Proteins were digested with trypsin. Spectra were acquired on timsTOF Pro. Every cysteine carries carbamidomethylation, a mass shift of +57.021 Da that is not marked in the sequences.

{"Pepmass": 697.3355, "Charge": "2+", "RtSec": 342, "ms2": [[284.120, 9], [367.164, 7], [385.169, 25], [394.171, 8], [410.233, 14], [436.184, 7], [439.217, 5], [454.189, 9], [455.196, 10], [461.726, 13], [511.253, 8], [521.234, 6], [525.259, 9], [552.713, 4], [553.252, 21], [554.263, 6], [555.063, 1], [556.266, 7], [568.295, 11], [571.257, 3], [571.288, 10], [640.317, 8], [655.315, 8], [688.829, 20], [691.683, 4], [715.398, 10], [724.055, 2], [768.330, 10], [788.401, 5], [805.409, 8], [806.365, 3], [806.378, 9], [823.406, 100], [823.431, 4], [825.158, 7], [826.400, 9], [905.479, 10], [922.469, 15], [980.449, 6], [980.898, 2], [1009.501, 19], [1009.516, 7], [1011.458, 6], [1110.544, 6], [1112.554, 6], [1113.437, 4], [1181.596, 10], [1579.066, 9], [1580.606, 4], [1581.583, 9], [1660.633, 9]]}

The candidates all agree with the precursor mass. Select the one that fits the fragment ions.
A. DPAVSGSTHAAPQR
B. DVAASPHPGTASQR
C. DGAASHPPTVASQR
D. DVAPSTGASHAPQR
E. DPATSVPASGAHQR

E fits best. Matched b and y ion counts: 3 for A, 0 for B, 1 for C, 1 for D and 10 for E.

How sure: 99%
Assignments:
284.120,b3
367.164,b4-H2O
385.169,b4
454.189,b5-H2O
553.252,b6-H2O
568.295,y5
571.257,b6
655.315,y6
688.829,parent-NH3²⁺
805.409,y8-H2O
806.378,y8-NH3
823.406,y8
826.400,b9
922.469,y9
1009.516,y10
1110.544,y11
1181.596,y12